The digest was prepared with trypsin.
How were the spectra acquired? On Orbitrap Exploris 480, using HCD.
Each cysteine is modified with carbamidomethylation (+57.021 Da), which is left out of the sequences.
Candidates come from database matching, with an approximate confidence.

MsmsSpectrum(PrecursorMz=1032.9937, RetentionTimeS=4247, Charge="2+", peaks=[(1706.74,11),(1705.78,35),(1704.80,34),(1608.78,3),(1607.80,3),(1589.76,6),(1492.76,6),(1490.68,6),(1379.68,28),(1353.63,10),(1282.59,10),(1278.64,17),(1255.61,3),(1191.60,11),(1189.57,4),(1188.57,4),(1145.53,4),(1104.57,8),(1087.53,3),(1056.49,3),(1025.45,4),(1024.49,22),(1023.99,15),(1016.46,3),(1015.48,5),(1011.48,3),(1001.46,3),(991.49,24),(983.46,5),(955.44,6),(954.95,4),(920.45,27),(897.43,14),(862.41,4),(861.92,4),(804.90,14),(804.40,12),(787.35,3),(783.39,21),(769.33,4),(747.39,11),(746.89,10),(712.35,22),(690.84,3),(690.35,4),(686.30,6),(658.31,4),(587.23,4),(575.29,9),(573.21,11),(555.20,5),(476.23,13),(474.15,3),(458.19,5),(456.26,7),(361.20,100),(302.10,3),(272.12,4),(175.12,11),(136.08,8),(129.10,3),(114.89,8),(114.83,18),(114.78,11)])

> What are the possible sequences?
VGDADDITSSLAHAHVDWR
Match confidence: 99%

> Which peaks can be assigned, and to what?
175.12 is y1 +R, 361.20 is y2 +W, 476.23 is y3 +D, 575.29 is y4 +V, 712.35 is y5 +H, 783.39 is y6 +A, 920.45 is y7 +H, 991.49 is y8 +A, 1104.57 is y9 +L, 1191.60 is y10 +S, 1278.64 is y11 +S, 1379.68 is y12 +T, 690.35 is y12(2+), 1492.76 is y13 +I, 746.89 is y13(2+), 1607.80 is y14 +D, 804.40 is y14(2+), 861.92 is y15(2+) +D, 897.43 is y16(2+) +A, 954.95 is y17(2+) +D, 983.46 is y18(2+) +G, 272.12 is b3 +VGD, 458.19 is b5 +AD, 573.21 is b6 +D, 686.30 is b7 +I, 787.35 is b8 +T, 1145.53 is b12, 1282.59 is b13 +H, 1353.63 is b14 +A, 1490.68 is b15 +H, 1589.76 is b16 +V, 1704.80 is b17 +D, 555.20 is b6-H2O, 769.33 is b8-H2O, 1056.49 is b11-H2O, 129.10 is a2, 658.31 is a7, 1023.99 is precursor-H2O(2+), 1024.49 is precursor-NH3(2+), 302.10 is int DAD, 747.39 is y13(2+) 13C, 804.90 is y14(2+) 13C, 955.44 is y17(2+) 13C

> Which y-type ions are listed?
y1, y2, y3, y4, y5, y6, y7, y8, y9, y10, y11, y12, y13, y14, y15, y16, y17 and y18.

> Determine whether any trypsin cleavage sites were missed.
It has none.